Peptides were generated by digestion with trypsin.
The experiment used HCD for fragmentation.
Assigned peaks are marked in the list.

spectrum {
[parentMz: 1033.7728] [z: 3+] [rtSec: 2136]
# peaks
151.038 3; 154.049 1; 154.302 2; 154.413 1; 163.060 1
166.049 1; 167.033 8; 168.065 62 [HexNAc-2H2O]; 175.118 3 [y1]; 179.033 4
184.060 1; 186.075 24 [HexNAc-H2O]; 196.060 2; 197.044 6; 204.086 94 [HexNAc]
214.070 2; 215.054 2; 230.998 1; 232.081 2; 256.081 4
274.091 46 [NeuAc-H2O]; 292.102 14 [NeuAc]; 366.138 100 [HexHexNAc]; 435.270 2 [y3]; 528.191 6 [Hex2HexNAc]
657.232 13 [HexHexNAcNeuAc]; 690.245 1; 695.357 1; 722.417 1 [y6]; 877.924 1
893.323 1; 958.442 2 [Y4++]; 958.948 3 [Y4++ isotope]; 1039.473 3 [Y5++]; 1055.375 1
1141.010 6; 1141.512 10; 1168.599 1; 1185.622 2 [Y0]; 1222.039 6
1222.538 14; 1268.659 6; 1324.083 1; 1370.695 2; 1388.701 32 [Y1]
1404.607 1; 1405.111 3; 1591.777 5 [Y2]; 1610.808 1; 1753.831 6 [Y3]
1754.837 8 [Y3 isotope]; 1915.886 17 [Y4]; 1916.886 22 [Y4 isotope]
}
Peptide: SYN(HexNAc4Hex5NeuAc1)VTSVLFR
How sure: 0.90
Modifications: an N-glycan of composition HexNAc4Hex5NeuAc1 on N3 | Monoisotopic mass: 3098.2960 Da | Mass error: +0.2 ppm | Measured neutral mass: 3098.297 Da | Residues whose order the peaks leave open: S1-V4, T5-V7, L8-F9